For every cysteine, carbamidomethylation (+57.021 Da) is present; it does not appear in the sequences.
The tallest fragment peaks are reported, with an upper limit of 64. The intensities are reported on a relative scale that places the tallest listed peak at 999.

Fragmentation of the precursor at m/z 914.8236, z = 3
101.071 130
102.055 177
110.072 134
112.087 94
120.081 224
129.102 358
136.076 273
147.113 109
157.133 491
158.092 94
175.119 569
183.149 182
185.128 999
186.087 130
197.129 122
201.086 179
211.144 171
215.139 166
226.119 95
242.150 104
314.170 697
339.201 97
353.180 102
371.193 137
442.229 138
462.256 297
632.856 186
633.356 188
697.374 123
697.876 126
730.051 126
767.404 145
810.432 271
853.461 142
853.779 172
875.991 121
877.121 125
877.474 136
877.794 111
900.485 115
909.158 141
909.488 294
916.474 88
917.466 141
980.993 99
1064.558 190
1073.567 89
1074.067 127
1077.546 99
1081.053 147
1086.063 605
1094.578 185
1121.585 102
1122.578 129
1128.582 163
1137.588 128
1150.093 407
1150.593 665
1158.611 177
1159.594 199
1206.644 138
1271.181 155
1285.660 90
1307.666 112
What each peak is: 175.119 y1; 767.404 y6; 462.256 y7++; 632.856 y10++; 697.374 y11++; 1094.578 y18++; 1158.611 y20++; 810.432 y21+++; 877.121 y23+++; 185.128 b2; 314.170 b3; 158.092 y1-NH3; 916.474 y15-H2O++; 980.993 y16-NH3++; 1086.063 y18-NH3++; 1121.585 y19-NH3++; 1150.093 y20-NH3++; 1206.644 y21-NH3++; 157.133 a2; 183.149 internal PI-CO; 186.087 internal QG; 201.086 internal AE; 211.144 internal PI; 226.119 internal GAP; 242.150 internal IQ; 339.201 internal PIQ; 371.193 internal AEIG; 101.071 imm(Q); 102.055 imm(E); 112.087 imm(R-NH3); 136.076 imm(Y); 633.356 y10++ iso1; 697.876 y11++ iso1; 1150.593 y20-NH3++ iso1
First choice: LAEIGAPIQGNREELVERLQSYTR (0.90)
Modified residues: none | Elemental formula: C118H196N36O39 | Calculated mass: 2741.4460 Da | Explained intensity: 66% | Source protein: Splicing factor 3B subunit 2 (SF3B2, Q13435) | Location: 36-59 | Organism: Homo sapiens | Measured neutral mass: 2741.449 Da | Residues the ladder does not order: G5-A6, P7-E13, L15-E17, L19-T23

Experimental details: The origin of the sample is Homo sapiens. Recorded for this sample: material: peripheral blood mononuclear cells; treatment: untreated control; extract: nuclear proteins; method: Q Exactive LC-MS/MS. Digestion: trypsin. These are HCD spectra.